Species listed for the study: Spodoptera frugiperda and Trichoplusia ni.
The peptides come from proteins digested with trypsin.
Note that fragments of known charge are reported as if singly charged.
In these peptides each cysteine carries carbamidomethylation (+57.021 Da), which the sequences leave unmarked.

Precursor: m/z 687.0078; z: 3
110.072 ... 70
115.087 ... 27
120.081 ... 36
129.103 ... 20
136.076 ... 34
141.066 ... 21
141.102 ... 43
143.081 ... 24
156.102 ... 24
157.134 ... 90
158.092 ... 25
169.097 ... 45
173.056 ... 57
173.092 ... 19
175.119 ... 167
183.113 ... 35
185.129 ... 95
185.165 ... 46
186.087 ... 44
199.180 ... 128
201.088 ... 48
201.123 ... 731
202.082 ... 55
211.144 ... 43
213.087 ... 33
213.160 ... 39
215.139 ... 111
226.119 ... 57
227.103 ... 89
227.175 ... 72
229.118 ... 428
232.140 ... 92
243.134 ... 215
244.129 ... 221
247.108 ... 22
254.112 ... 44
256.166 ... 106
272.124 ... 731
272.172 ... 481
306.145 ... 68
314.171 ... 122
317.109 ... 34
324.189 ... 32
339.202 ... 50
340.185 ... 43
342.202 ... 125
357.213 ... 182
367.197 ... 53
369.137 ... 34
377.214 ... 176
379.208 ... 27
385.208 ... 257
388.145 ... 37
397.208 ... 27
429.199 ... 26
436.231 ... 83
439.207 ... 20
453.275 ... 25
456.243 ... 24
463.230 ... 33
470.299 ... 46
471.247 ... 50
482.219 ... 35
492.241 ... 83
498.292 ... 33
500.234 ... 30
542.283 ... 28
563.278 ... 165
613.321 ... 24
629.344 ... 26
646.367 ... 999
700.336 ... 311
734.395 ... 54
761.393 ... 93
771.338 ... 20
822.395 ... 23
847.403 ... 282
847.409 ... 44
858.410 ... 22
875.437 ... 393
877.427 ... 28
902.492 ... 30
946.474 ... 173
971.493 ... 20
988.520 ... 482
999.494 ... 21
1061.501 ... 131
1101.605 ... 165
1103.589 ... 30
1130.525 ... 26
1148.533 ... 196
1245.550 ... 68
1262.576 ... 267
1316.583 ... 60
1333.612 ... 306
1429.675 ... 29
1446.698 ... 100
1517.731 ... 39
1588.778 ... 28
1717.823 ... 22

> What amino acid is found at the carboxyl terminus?
Arginine, symbol R.

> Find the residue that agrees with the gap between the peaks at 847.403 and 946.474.
Gap 99.071: valine (V), residue mass 99.068.

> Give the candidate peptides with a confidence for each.
1. DILEAALANSDVFHADTTR [99%]

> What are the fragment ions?
y(1) = 175.12, y(3) = 377.21, y(4) = 492.24, y(5) = 563.28, y(6) = 700.34, y(7) = 847.40, y(8) = 946.47, y(9) = 1061.50, y(10) = 1148.53, y(11) = 1262.58, y(12) = 1333.61, y(13) = 1446.70, y(14) = 1517.73, y(15) = 1588.78, y(16) = 1717.82, b(2) = 229.12, b(3) = 342.20, b(4) = 471.25, b(5) = 542.28, b(6) = 613.32, y(1)-NH3 = 158.09, y(10)-H2O = 1130.53, y(11)-NH3 = 1245.55, y(12)-NH3 = 1316.58, y(13)-NH3 = 1429.68, b(3)-H2O = 324.19, a(2) = 201.12, int(EAA-H2O) = 254.11, int(AAL) = 256.17, int(EAA) = 272.12, int(LEA) = 314.17, int(NSD) = 317.11, int(LEAA) = 385.21, int(ANSD) = 388.15, Imm-H = 110.07, Imm-F = 120.08

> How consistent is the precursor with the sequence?
Theoretical m/z = 687.0079, thus error = -0.1 ppm.

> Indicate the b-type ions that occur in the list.
b2, b3, b4, b5 and b6.

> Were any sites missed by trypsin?
Zero.

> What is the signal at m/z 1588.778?
Identity of m/z 1588.778: y(15) - the last 15 residues (AALANSDVFHADTTR), charge 1+.